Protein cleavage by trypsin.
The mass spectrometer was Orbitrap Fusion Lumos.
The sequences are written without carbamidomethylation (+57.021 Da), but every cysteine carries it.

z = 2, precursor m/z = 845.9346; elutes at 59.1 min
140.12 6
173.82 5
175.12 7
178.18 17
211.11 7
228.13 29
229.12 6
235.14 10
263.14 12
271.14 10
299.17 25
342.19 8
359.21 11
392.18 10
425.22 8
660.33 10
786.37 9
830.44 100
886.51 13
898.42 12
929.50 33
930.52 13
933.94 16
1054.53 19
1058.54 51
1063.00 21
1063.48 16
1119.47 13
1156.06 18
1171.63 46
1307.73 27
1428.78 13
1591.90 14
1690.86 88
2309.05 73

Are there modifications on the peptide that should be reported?
No, nothing to report.

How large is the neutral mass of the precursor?
With 1.00728 as the proton mass, (m/z − 1.00728) × 2 = 1689.855 Da.

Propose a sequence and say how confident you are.
VYEQLEVGIQDLER (confidence 0.99)

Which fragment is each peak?
175.12 y1 | 235.14 a2 | 263.14 b2 | 299.17 GIQ internal | 392.18 b3 | 660.33 y5 | 830.44 y7 | 929.50 y8 | 1058.54 y9 | 1171.63 y10 | 1690.86 p

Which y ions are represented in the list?
y1, y5, y7, y8, y9 and y10.

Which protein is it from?
Centrocortin, isoform A (Cen, Q9VIK6), residues 77 to 90.